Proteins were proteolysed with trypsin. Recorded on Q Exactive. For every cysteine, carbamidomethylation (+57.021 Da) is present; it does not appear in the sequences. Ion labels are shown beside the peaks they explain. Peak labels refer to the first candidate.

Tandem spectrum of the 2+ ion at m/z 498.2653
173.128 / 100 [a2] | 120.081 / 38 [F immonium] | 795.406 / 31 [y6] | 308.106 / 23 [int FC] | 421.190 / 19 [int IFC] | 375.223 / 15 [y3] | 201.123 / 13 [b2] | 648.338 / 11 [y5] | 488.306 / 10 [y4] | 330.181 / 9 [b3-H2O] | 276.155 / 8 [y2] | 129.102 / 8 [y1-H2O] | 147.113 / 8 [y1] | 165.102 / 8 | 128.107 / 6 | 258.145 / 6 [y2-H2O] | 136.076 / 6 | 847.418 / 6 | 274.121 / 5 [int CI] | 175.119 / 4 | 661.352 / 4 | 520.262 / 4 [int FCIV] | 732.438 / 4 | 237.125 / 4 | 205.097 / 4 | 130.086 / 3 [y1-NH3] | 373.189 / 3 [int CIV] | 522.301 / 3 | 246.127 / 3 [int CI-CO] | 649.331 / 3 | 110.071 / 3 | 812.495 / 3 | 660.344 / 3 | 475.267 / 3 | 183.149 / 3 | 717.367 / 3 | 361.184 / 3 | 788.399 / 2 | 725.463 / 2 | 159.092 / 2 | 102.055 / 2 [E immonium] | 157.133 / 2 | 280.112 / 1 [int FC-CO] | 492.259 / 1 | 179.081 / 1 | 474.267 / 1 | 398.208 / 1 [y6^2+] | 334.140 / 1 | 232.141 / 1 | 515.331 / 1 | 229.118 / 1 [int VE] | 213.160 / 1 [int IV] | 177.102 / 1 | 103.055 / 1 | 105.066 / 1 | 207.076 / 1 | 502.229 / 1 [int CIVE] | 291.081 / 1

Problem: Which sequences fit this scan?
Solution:
  SIFCIVEK, secure, 98%

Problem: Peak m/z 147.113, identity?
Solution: The ion y1 accounts for m/z 147.113: the last residue (K), charge 1+.